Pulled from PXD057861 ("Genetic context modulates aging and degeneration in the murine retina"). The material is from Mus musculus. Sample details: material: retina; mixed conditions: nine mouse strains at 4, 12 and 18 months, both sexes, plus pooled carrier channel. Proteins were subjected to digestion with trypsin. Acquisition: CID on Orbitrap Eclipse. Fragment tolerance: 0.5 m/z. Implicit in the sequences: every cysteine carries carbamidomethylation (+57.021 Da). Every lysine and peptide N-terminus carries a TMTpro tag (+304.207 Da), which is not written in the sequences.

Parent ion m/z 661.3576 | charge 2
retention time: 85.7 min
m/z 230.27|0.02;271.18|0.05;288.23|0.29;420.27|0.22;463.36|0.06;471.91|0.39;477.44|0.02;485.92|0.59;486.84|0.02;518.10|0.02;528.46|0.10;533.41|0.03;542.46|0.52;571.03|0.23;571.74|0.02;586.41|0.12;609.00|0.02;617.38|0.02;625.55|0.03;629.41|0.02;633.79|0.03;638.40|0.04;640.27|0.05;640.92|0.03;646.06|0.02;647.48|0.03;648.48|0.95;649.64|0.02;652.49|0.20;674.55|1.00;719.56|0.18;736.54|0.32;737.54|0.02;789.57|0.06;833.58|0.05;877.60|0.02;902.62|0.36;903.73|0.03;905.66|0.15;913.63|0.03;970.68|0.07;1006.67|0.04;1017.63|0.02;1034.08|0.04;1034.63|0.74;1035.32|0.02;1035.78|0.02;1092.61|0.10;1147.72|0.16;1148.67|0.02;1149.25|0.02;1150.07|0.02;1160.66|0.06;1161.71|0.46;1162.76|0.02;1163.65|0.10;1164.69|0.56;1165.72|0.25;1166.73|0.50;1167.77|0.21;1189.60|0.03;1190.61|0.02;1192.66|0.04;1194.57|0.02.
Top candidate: DIDAWELR
Conf.: high, 99%
Other candidates: none
Modified residues: only the fixed ones
Molecular formula: C53[13C]7H93N13[15N]2O18
Theoretical neutral mass: 1320.6999 Da
Cleavages seen: 7 of 7
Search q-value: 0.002
Protein match: Cytochrome c oxidase subunit 5A, mitochondrial (Cox5a, P12787)
Residues: 60-67
Organism: Mus musculus
Measured neutral mass: 1320.701 Da
Peptide ends: one end was not made by the enzyme
Residues the ladder does not order: none
Annotation:
* 288.23 = y2
* 420.27 = b1
* 533.41 = b2
* 586.41 = y4-NH3
* 648.48 = b3
* 649.64 = b3 M+1
* 652.49 = parent-H2O 2+
* 674.55 = y5
* 719.56 = b4
* 789.57 = y6
* 902.62 = y7
* 903.73 = y7 M+1
* 905.66 = b5
* 1006.67 = a6
* 1034.63 = b6
* 1147.72 = b7
* 1148.67 = b7 M+1